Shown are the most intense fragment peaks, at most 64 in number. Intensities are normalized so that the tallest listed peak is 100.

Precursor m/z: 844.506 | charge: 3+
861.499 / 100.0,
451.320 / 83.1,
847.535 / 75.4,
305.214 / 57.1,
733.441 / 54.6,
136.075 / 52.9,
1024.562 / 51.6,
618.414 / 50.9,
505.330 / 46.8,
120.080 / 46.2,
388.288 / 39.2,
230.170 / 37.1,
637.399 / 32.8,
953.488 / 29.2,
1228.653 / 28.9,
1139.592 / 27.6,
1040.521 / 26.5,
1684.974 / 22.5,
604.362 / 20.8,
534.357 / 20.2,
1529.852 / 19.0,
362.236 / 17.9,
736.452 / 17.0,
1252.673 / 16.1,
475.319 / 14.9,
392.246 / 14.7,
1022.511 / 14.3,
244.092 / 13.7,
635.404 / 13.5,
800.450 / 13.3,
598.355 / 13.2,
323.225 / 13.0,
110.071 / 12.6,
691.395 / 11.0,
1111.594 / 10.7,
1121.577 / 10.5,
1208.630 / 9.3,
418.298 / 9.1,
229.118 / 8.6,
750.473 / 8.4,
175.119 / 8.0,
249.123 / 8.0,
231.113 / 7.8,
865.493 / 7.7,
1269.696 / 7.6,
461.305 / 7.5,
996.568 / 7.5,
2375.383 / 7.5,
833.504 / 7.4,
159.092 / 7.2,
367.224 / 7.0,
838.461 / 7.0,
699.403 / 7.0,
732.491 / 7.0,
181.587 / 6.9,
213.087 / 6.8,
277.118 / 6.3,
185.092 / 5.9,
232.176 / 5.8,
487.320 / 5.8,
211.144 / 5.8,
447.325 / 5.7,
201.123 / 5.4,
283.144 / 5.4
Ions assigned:
- 451.32: y1 +K[+304.2071]
- 637.40: y2 +W
- 847.54: y4 +PL
- 362.24: b1 +[+304.2071]-G
- 475.32: b2 +I
- 604.36: b3 +E
- 691.40: b4 +S
- 838.46: b5 +F
- 953.49: b6 +D
- 1040.52: b7 +S
- 1139.59: b8 +V
- 1252.67: b9 +L
- 1684.97: b10 +K[+304.2071]
- 1022.51: b7-H2O
- 1121.58: b8-H2O
- 447.33: a2
- 1111.59: a8
- 732.49: int. SVLK[+304.2071]
- 120.08: Imm-F
- 159.09: Imm-W
- 305.21: cleaved tag
Matches: {"[+304.2071]-GIESFDSVLK[+304.2071]PLWK[+304.2071]": 0.99}
Modified residues: a TMTpro tag on the N-terminus, a TMTpro tag on K10 and a TMTpro tag on K14; Molecular formula: C101[13C]21H194N20[15N]6O30; Bonds covered: 12 of 13; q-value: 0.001; Protein: Splicing factor 3B subunit 1 (Sf3b1, Q99NB9); Protein's organism: Mus musculus; Precursor neutral mass: 2530.496 Da; Specificity: one end was not made by the enzyme; Stretches of unproven order: P11-L12

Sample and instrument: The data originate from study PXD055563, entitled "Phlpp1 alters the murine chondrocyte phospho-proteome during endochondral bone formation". Source organism: Mus musculus. Experimental condition: material: chondrocytes; extract: total protein (unenriched); fraction: 08. Proteins were proteolysed with trypsin. Instrument for these spectra: Orbitrap Fusion Lumos.